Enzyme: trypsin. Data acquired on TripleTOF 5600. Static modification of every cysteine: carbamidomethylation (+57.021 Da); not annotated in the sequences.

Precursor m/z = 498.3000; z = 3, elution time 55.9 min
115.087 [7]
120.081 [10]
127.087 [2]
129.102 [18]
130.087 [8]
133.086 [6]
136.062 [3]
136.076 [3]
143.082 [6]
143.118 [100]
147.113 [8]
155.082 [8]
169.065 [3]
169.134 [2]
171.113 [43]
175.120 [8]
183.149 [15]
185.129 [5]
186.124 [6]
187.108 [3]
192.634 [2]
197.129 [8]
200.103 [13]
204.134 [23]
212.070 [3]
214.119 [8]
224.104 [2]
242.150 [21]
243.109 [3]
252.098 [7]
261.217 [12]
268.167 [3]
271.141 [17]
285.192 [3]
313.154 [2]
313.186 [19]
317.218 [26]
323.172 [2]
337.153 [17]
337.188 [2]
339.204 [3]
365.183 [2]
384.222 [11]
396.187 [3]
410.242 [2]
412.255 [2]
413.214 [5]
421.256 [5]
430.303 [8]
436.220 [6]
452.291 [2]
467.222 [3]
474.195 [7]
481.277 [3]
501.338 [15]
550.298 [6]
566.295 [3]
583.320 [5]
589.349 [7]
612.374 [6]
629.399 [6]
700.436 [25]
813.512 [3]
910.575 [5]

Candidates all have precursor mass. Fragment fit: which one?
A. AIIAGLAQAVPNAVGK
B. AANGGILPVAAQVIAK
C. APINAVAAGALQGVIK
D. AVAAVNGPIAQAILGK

The peptide is AVAAVNGPIAQAILGK (D).

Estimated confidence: 99%
Peak assignments: 147.113: y1, 204.134: y2, 317.218: y3, 430.303: y4, 501.338: y5, 629.399: y6, 700.436: y7, 813.512: y8, 910.575: y9, 171.113: b2, 242.150: b3, 313.186: b4, 412.255: b5, 583.320: b7, 129.102: y1-H2O, 130.087: y1-NH3, 186.124: y2-H2O, 187.108: y2-NH3, 612.374: y6-NH3, 566.295: b7-NH3, 143.118: a2, 285.192: a4, 115.087: int(AA-CO), 127.087: int(GP-CO), 143.082: int(AA), 155.082: int(GP), 185.129: int(IA), 200.103: int(AQ), 214.119: int(VN), 268.167: int(GPI), 271.141: int(VNG), 339.204: int(GPIA), 384.222: int(IAQA), 410.242: int(PIAQ), 481.277: int(PIAQA)